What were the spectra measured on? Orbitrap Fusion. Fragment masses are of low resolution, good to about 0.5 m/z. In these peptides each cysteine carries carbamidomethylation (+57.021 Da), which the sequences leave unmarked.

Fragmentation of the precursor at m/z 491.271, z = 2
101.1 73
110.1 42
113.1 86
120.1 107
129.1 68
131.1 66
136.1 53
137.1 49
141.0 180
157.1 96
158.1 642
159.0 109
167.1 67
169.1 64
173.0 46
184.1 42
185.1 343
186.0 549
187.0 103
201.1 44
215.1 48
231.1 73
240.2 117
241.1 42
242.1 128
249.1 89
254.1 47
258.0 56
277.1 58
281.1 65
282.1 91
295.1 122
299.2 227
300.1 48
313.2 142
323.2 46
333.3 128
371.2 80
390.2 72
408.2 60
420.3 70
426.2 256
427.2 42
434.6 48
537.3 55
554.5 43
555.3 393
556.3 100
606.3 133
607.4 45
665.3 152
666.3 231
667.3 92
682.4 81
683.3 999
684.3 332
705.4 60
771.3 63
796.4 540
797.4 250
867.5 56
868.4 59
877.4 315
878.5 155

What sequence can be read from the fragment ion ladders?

Given a precursor m/z of 491.271 and a charge of 2+, the neutral mass equals 980.527 Da.

The y series goes from the C-terminus, and its starting value is water plus a proton (19.018):
y? 185.1: +166.1 = an unassigned stretch
y? 313.2: +128.1 = K/Q
y? 426.2: +113.0 = L/I
y? 555.3: +129.1 = E
y? 683.3: +128.0 = K/Q
y? 796.4: +113.1 = L/I
y? 867.5: +71.1 = A
End of the y ladder to MH+: 114.0 = N

Here is the b series, read from the N-terminus and starting from a proton (1.007):
b2 186.0: +185.0 = possibly A + N, or G + K/Q
b3 299.2: +113.2 = L/I
b4 427.2: +128.0 = K/Q
b5 556.3: +129.1 = E
b7 797.4: +241.1 = possibly K/Q + L/I
Last b ion to whole peptide (MH+, less water): 166.1 = an unassigned stretch

These singly charged ions give only part of the sequence: NAL(K/Q)EL(K/Q){166.1}. Any L could be I.

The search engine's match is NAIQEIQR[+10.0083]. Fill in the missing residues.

166.1 = R[+10.0083] (calculated 166.109)
The whole peptide comes to 980.528 Da, against 980.527 measured.

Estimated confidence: 99%
Labelled peaks:
y_1	185.1
y_2	313.2
y_3	426.2
y_4	555.3
y_5	683.3
y_6	796.4
y_7	867.5
b_2	186.0
b_3	299.2
b_4	427.2
b_5	556.3
b_7	797.4
y_1-H2O	167.1
y_2-H2O	295.1
y_3-H2O	408.2
y_4-H2O	537.3
y_5-H2O	665.3
y_5-NH3	666.3
y_5-H2O++	333.3
b_2-NH3	169.1
b_3-H2O	281.1
b_3-NH3	282.1
a_2	158.1
y_5-NH3 isotope	667.3
y_5 isotope	684.3